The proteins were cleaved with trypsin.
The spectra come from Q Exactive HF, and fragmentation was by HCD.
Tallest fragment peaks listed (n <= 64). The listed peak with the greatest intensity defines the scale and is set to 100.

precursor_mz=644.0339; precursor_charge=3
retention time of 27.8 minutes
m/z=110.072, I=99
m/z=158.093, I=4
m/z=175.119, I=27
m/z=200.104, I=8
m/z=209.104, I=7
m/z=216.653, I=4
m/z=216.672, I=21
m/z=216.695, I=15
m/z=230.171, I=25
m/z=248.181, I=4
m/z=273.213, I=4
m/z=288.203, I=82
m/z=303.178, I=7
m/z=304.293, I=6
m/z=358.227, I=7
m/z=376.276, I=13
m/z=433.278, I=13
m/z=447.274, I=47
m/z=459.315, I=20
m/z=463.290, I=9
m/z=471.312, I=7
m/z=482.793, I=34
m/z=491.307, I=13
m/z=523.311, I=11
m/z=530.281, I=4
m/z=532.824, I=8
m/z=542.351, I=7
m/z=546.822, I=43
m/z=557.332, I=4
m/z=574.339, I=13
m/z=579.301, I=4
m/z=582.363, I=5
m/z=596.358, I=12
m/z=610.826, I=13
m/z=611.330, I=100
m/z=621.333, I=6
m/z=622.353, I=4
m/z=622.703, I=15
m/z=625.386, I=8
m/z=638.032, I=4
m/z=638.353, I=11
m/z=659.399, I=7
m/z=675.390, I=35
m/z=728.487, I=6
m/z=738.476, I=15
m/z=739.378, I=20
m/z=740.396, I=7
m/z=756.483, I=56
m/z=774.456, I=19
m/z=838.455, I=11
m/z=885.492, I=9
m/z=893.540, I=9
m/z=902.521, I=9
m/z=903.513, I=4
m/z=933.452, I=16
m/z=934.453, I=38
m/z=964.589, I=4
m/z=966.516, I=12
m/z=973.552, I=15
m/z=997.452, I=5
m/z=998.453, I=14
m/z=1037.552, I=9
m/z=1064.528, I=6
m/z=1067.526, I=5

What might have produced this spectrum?
[TMT6plex]-QIATLHAQVTDM[Oxidation]K[TMT6plex] - 0.99

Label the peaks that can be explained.
mz,ion
110.072,Imm-H
200.104,internal AQ
209.104,internal HA
230.171,tag ion
358.227,b1
376.276,y1
447.274,b6²⁺
459.315,y2-CH4SO
471.312,b2
482.793,b7²⁺
523.311,y2
542.351,b3
546.822,b8²⁺
574.339,y3-CH4SO
579.301,y8-NH3²⁺
596.358,b9²⁺
622.703,p-CH4SO³⁺
625.386,b4-H2O
638.032,p-H2O³⁺
638.353,p-NH3³⁺
675.390,y4-CH4SO
728.487,a5
738.476,b5-H2O
756.483,b5
774.456,y5-CH4SO
838.455,y5
893.540,b6
902.521,y6-CH4SO
966.516,y6
973.552,y7-CH4SO
1037.552,y7

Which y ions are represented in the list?
y1, y2, y5, y6 and y7.

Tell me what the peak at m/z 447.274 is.
m/z 447.274 is identified as b6²⁺, representing the first 6 residues (QIATLH), charge 2+.